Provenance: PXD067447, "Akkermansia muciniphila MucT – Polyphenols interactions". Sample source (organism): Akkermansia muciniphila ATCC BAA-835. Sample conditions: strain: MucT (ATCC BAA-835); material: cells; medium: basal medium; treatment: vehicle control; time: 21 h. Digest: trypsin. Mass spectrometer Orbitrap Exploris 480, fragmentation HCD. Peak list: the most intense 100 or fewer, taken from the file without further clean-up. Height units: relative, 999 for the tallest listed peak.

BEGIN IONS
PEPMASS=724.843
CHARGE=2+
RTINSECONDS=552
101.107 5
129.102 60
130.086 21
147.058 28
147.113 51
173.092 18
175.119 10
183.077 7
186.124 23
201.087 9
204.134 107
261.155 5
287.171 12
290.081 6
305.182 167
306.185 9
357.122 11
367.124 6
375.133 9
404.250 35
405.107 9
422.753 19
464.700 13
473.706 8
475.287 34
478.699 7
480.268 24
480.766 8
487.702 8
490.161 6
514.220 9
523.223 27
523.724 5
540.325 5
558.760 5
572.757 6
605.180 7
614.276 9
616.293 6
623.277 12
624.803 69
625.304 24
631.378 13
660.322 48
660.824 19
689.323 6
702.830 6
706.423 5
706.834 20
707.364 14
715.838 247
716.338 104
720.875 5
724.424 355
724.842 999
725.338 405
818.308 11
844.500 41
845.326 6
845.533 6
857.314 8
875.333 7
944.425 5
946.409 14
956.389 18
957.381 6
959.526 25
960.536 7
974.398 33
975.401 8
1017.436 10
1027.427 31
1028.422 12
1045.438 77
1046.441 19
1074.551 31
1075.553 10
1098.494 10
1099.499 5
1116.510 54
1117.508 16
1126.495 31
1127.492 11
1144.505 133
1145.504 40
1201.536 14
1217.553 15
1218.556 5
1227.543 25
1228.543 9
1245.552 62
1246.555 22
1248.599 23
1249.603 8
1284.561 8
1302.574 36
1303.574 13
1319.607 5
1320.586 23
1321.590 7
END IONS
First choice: EAC(pam)DDGRGVAVTGK
Confidence: 0.90
Alternative assignments: none found
Theoretical neutral mass: 1447.6725 Da | Share of listed intensity explained: 86% | Cleavages seen: 12 of 13 | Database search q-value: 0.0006 | Taxon: Akkermansia muciniphila
Peak assignments:
  101.107 immonium K
  129.102 y1-H2O
  130.086 y1-NH3
  147.113 y1
  173.092 a2
  183.077 b2-H2O
  186.124 y2-H2O
  201.087 b2
  204.134 y2
  287.171 y3-H2O
  290.081 int. C(pam)D
  305.182 y3
  306.185 y3 13C
  357.122 b3-H2O
  375.133 b3
  404.250 y4
  405.107 int. C(pam)DD
  422.753 y9++
  475.287 y5
  478.699 b9-H2O++
  480.268 y10++
  480.766 y10++ 13C
  487.702 b9++
  490.161 b4
  514.220 b10-H2O++
  523.223 b10++
  523.724 b10++ 13C
  572.757 b11++
  614.276 b12-H2O++
  616.293 y12-NH3++
  623.277 b12++
  624.803 y12++
  625.304 y12++ 13C
  631.378 y7
  660.322 y13++
  660.824 y13++ 13C
  715.838 precursor-H2O++
  716.338 precursor-H2O++ 13C
  724.842 precursor++
  725.338 precursor++ 13C
  818.308 b7
  844.500 y9
  857.314 b8-H2O
  875.333 b8
  946.409 a9
  956.389 b9-H2O
  957.381 b9-NH3
  959.526 y10
  960.536 y10 13C
  974.398 b9
  975.401 b9 13C
  1017.436 a10
  1027.427 b10-H2O
  1028.422 b10-H2O 13C
  1045.438 b10
  1046.441 b10 13C
  1074.551 y11
  1075.553 y11 13C
  1116.510 a11
  1117.508 a11 13C
  1126.495 b11-H2O
  1127.492 b11-H2O 13C
  1144.505 b11
  1145.504 b11 13C
  1217.553 a12
  1218.556 a12 13C
  1227.543 b12-H2O
  1228.543 b12-H2O 13C
  1245.552 b12
  1246.555 b12 13C
  1248.599 y12
  1249.603 y12 13C
  1284.561 b13-H2O
  1302.574 b13
  1303.574 b13 13C